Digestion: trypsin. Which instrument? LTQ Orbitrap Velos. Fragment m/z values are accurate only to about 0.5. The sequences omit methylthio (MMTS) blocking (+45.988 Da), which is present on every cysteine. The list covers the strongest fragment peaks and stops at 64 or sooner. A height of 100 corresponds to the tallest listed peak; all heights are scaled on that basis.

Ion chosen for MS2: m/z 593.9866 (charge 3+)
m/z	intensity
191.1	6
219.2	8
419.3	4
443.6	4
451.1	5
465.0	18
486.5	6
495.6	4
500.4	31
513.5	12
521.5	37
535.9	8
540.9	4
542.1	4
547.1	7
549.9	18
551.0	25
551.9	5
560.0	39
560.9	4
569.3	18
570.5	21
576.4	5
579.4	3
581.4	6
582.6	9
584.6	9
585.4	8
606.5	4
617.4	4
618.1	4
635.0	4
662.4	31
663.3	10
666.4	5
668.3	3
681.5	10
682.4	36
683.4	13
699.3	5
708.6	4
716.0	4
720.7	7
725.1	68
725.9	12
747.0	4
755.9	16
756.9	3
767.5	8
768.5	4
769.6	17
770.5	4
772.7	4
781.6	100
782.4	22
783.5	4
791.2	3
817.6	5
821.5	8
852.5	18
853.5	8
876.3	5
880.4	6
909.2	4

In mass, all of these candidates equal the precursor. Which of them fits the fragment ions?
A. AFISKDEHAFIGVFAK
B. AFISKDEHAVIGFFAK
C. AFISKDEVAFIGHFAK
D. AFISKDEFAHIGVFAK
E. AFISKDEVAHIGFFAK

Selected: B, AFISKDEHAVIGFFAK. In terms of matched b and y ions, the counts are 17 for A, 21 for B, 13 for C, 14 for D and 18 for E.

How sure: almost certain, 99%
Identified fragments:
191.1 a_2
219.2 b_2
419.3 b_4
465.0 b_8^2+
500.4 b_9^2+
521.5 y_14^3+ or b_14^3+
549.9 b_10^2+
551.0 y_10-H2O^2+
560.0 y_10^2+
569.3 y_5
570.5 y_15^3+
617.4 y_11^2+
635.0 b_12^2+
662.4 b_6
663.3 b_6 isotope
681.5 y_12^2+
682.4 y_6
683.4 y_6 isotope
725.1 y_13^2+
781.6 y_14^2+ or y_7
852.5 y_8
853.5 y_8 isotope